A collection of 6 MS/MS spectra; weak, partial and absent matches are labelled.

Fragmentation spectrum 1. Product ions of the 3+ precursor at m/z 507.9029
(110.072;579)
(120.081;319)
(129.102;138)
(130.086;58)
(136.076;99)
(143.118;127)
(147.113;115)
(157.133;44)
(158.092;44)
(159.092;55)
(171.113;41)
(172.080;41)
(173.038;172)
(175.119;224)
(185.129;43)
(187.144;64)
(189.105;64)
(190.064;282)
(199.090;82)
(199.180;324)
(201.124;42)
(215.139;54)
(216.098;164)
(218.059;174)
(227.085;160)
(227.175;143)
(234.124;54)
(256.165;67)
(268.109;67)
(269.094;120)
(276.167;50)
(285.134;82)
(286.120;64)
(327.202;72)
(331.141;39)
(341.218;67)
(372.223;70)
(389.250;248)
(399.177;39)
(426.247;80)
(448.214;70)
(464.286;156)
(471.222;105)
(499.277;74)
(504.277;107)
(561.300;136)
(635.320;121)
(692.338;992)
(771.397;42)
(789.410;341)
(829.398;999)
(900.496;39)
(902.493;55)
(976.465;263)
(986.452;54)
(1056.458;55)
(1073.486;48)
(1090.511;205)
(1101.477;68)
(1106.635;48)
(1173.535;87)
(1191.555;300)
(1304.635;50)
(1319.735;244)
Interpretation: NCLTNFHGMDLTR [firm]
Monoisotopic mass: 1520.6864 Da
Error: +0.3 ppm
Source protein: Small ribosomal subunit protein eS1 (RPS3A, P61247)
Organism: Homo sapiens
Stretches of unproven order: N1-C2
Annotation:
829.398  y7+
692.338  y6+
110.072  imm. H
120.081  imm. F
1191.555  y10+
190.064  a2+
976.465  y8+
389.250  y3+
175.119  y1+
1090.511  y9+
218.059  b2+
216.098  internal TN
635.320  y5+
504.277  y4+
285.134  internal FH
372.223  y3-NH3+
187.144  internal LT-CO
215.139  internal LT
276.167  y2+
1304.635  y11+
1073.486  y9-NH3+
158.092  y1-NH3+
399.177  internal NFH
331.141  b3+

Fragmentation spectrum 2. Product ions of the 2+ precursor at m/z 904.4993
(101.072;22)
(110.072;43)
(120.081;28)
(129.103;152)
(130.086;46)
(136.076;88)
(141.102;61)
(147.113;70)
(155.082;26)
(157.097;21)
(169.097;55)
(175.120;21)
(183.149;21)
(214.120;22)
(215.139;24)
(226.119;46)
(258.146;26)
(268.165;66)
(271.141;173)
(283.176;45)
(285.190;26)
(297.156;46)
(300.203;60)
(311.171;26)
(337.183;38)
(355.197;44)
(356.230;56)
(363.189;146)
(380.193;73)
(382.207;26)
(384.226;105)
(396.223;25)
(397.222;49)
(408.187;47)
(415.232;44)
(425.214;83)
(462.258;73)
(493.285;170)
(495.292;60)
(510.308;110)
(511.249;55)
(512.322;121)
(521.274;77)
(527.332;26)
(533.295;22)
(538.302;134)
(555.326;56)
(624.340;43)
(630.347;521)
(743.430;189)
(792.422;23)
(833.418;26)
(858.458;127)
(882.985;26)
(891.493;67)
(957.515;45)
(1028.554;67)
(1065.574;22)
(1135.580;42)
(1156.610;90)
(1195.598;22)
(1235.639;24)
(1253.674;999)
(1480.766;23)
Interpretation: [+43.0058]-KGVNLPGAAVDLPAVSEK [speculative]; K[+43.0058]GVNLPGAAVDLPAVSEK [speculative]
The fragments leave the site open.
Annotation, taking the likeliest candidate:
1253.674  y13+
630.347  y6+
743.430  y7+
271.141  internal GVN
129.103  y1-H2O+
363.189  y3+
538.302  b5-NH3+
858.458  y8+
384.226  internal GVNL
1156.610  y12+
425.214  b4-NH3+
462.258  y4+
147.113  y1+
1028.554  y10+
268.165  internal LPG
141.102  internal PA-CO
300.203  a3+
555.326  b5+
511.249  internal PGAAVD
169.097  internal PA
130.086  y1-NH3+
226.119  internal PGA
297.156  internal PGAA
355.197  internal PAVS
311.171  b3-NH3+
382.207  internal NLPG
527.332  a5+
155.082  internal PG
258.146  y2-H2O+
396.223  internal PGAAV
533.295  y5+
214.120  internal VN
1065.574  b11+
157.097  internal GV

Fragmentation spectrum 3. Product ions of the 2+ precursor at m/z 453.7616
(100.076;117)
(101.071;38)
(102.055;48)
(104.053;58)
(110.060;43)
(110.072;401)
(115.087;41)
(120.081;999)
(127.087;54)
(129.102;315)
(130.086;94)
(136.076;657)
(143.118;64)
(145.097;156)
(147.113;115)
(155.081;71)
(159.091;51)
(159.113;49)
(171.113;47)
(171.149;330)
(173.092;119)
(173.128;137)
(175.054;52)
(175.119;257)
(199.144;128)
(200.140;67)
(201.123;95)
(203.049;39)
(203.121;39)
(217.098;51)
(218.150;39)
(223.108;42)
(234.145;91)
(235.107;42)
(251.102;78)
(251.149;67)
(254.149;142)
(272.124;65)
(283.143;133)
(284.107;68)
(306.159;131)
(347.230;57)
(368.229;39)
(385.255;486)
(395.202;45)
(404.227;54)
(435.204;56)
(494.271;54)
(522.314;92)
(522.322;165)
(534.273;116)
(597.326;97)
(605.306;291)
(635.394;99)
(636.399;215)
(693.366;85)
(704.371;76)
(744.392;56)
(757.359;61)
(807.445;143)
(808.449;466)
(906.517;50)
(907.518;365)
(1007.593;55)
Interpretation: VGDLHPLR [firm]
Monoisotopic mass: 905.5083 Da
Error: +0.4 ppm
Source protein: Ribosome biogenesis protein SLX9 homolog (SLX9, Q9NSI2)
Organism: Homo sapiens
Cleavage: one end was not made by the enzyme
Stretches of unproven order: G2-D3, P6-L7
Annotation:
385.255  y3+
110.072  imm. H
129.102  a2+
175.119  y1+
807.445  y7+
635.394  y5+
522.314  y4+
272.124  b3+
404.227  y7++
906.517  p+
368.229  y3-NH3+

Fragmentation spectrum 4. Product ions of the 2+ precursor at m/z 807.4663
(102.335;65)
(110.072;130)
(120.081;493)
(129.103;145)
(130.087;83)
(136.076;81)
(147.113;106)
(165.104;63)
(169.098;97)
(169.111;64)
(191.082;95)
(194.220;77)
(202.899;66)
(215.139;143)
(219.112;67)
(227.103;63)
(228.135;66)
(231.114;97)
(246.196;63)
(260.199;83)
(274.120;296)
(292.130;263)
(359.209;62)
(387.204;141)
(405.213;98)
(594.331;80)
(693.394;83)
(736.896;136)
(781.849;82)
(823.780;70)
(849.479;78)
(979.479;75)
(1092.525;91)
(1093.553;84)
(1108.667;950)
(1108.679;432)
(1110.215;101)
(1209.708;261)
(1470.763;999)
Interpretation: [+43.0058]-FTITPPTAQVVGVLK [speculative]
Annotation:
1108.667  y11+
120.081  imm. F
274.120  b2-H2O+
292.130  b2+
1209.708  y12+
129.103  y1-H2O+
215.139  internal TI
387.204  b3-H2O+
147.113  y1+
405.213  b3+
191.082  b1+
130.087  y1-NH3+
260.199  y2+
228.135  internal QV

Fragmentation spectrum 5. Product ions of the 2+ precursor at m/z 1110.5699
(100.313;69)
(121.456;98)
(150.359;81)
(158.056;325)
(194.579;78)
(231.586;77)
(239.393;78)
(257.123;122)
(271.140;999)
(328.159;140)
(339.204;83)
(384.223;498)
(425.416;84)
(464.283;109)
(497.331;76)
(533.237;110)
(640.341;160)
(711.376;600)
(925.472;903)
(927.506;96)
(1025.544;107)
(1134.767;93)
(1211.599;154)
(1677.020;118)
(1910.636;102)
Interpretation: [+43.0058]-NIIQQAIDAGEVPSYNAFVK [tentative]
Annotation:
271.140  b2+
925.472  y8+
711.376  b6+
384.223  b3+
158.056  b1+
640.341  b5+
328.159  internal QQA
257.123  internal QQ
533.237  internal PSYNA
464.283  y4+

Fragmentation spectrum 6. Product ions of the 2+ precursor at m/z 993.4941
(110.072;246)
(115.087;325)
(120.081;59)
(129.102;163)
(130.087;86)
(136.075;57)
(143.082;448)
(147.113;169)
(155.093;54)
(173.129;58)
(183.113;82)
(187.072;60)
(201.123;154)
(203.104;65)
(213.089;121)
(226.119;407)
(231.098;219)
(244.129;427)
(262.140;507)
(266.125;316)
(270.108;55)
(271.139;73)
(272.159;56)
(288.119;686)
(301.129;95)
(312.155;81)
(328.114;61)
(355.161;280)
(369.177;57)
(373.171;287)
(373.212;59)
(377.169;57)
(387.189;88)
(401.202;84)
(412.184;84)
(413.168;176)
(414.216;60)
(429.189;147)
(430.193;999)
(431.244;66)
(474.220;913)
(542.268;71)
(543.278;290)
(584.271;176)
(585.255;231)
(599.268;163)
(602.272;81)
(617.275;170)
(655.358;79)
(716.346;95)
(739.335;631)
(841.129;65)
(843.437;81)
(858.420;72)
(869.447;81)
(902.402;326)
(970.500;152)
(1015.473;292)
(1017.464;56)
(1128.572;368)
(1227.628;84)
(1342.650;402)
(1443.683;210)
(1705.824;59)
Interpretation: [+43.0058]-VTEGLTDVILYHQPDDK [good]
Monoisotopic mass: 1984.9742 Da
Error: -0.3 ppm
Source protein: Heterogeneous nuclear ribonucleoprotein Q (SYNCRIP, O60506)
Organism: Homo sapiens
Stretches of unproven order: none
Annotation:
430.193  b4+
474.220  y4+
288.119  internal TEG
739.335  y6+
262.140  y2+
143.082  b1+
244.129  b2+
226.119  b2-H2O+
1342.650  y11+
1128.572  y9+
902.402  y7+
115.087  a1+
266.125  internal HQ
1015.473  y8+
543.278  b5+
373.171  b3+
355.161  b3-H2O+
110.072  imm. H
585.255  y5-NH3+
231.098  internal TE
584.271  y5-H2O+
147.113  y1+
129.102  y1-H2O+
429.189  internal YHQ
213.089  internal PD
301.129  internal YH
387.189  internal GLTD
130.087  y1-NH3+
412.184  b4-H2O+
401.202  internal TEGL
1227.628  y10+
602.272  y5+
858.420  b8+
542.268  internal LYHQ
203.104  internal TE-CO
328.114  internal PDD
414.216  internal LYH
187.072  internal EG
136.075  imm. Y
377.169  y3+
272.159  internal GLT
270.108  internal TEG-H2O

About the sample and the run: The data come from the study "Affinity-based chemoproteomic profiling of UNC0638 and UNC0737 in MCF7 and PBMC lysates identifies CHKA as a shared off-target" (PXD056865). Sample from Homo sapiens. The proteins were cleaved with trypsin. MS/MS acquired on Q Exactive. Multiply charged fragments may be listed at their singly charged m/z, since the data were charge-deconvoluted.